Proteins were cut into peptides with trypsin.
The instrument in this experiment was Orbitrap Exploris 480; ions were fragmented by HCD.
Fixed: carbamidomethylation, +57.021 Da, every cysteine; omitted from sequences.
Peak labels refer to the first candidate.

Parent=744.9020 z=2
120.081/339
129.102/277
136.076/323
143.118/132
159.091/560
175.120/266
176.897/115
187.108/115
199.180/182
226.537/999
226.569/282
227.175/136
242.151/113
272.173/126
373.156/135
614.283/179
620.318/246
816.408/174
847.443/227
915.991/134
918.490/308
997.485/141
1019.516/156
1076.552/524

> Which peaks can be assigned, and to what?
y1 +R 175.120 | y2 +P 272.173 | y5 +FSN 620.318 | y7 +NL 847.443 | y8 +A 918.490 | y10 +GT 1076.552 | b2 +LL 227.175 | a2 199.180 | imm(F) 120.081 | imm(W) 159.091

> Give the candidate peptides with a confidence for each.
{"LLWGTANLFSNPR": "99%"}

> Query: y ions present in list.
y1, y2, y5, y7, y8 and y10.